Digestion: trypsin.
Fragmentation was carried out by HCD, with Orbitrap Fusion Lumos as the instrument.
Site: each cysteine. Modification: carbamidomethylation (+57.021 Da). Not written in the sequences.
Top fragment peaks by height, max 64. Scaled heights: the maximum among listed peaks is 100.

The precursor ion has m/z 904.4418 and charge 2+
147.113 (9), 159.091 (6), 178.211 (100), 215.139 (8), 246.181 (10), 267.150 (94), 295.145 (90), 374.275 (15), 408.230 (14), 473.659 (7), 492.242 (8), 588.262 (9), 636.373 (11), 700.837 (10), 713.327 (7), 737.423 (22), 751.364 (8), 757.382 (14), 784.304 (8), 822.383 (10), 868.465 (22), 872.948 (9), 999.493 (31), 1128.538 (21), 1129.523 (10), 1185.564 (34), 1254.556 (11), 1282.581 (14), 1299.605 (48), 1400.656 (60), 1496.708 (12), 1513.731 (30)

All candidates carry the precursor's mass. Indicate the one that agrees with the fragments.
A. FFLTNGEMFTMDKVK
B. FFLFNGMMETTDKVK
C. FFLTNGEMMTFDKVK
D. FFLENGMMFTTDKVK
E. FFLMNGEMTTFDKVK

C (FFLTNGEMMTFDKVK).

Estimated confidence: 99%
Peak labels: 147.113 y1, 246.181 y2, 374.275 y3, 636.373 y5, 737.423 y6, 868.465 y7, 999.493 y8, 1128.538 y9, 1185.564 y10, 1299.605 y11, 1400.656 y12, 700.837 y12++, 1513.731 y13, 757.382 y13++, 295.145 b2, 408.230 b3, 1282.581 y11-NH3, 1496.708 y13-NH3, 822.383 b14-H2O++, 267.150 a2, 215.139 int(LT)